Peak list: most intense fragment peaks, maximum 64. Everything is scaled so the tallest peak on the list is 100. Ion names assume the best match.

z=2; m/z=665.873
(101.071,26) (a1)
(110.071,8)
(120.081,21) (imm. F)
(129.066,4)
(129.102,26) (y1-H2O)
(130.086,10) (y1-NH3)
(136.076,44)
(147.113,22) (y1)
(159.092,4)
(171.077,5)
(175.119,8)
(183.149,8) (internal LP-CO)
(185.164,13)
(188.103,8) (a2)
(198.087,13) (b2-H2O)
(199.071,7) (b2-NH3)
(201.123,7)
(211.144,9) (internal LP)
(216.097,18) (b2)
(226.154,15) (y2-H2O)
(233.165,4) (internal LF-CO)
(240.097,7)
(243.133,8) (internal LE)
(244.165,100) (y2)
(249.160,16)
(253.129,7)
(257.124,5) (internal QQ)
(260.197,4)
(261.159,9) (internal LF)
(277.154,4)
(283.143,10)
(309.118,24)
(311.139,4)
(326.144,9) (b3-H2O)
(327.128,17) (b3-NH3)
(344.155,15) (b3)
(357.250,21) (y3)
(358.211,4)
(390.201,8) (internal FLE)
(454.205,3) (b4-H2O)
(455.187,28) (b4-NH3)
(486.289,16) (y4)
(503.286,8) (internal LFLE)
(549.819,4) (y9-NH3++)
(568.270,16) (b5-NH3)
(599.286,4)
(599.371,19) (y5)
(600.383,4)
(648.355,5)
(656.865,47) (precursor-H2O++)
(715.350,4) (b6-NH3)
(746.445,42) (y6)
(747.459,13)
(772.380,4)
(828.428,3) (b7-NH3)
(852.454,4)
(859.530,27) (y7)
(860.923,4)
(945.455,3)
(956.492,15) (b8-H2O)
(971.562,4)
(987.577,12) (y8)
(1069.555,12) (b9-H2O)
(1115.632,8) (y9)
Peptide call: QSQQLFLELPK (confidence 99%)
Elemental formula: C61H99N15O18
Calculated monoisotopic mass: 1329.7293 Da
Backbone bonds with an ion: 9 of 10

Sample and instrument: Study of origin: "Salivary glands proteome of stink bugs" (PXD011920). Recorded for this sample: material: salivary glands (mature females); extract: soluble protein, trypsin digest. The protein sample was treated with trypsin for digestion. Spectrometer: Q Exactive Plus.